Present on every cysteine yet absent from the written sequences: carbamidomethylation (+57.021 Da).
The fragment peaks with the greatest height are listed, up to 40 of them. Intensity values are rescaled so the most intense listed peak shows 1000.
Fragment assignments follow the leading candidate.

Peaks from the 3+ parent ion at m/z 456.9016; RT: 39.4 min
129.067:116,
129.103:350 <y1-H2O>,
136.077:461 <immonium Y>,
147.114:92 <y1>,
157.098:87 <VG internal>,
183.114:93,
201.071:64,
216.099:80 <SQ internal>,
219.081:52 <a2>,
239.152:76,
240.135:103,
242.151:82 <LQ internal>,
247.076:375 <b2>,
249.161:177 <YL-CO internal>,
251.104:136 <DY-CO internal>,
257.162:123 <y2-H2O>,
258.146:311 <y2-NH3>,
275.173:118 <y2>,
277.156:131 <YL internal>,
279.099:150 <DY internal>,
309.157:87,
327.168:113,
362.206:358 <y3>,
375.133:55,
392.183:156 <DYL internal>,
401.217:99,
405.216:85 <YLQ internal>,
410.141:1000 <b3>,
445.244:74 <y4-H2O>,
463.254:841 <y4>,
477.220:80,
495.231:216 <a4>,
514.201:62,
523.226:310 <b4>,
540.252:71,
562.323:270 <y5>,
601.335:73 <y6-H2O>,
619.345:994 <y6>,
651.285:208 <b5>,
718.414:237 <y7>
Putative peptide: MDYLQVGVTSQK (secure)
PTMs: none
Molecular formula: C59H97N15O20S
Precursor mass error: +5.4 ppm
Matched intensity: 88%
Bond coverage: 10 of 11
Taxon: Homo sapiens
Precursor neutral mass: 1367.683 Da
Order not shown by the fragments: M1-D2

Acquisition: The biological source of the sample is Homo sapiens. Protein digestion was performed with trypsin. The experiment used HCD for fragmentation.